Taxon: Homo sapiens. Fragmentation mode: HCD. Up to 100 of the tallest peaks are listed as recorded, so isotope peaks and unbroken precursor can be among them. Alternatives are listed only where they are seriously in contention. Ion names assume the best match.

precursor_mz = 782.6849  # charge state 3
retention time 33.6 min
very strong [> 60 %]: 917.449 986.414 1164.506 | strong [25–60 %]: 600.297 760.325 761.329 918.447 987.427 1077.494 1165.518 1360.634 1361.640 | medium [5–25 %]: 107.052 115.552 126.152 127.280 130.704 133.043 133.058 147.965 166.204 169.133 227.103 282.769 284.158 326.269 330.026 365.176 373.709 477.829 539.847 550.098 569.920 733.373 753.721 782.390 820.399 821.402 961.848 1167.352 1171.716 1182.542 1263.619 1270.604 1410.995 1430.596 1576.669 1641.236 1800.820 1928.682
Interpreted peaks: y(6)+ at 733.37 | y(7)+ +S at 820.40 | y(8)+ +P at 917.45 | y(9)+ +C(+57.02) at 1077.49 | y(10)+ +S at 1164.51 | y(12)+ +PV at 1360.63 | b(5)+ at 600.30 | b(6)+ +C(+57.02) at 760.33 | b(8)+ +PE at 986.41 | b(10)+ +PV at 1182.54 | internal PE at 227.10 | imm(C(cam)) at 133.04 | b(6)+ iso1 at 761.33 | y(7)+ iso1 at 821.40 | y(8)+ iso1 at 918.45 | y(10)+ iso1 at 1165.52 | y(12)+ iso1 at 1361.64
Match: RC(+57.02)PSVC(+57.02)PEPVSC(+57.02)PSTSC(+57.02)RPL - 90%
Molecular formula: C94H156N30O32S4; Calculated mass: 2345.0385 Da; Mass error: -2.4 ppm; Matched intensity: 63%; Taxon: Homo sapiens; Order taken from the database: R1-V5, P7-E8, P9-V10, T15-L20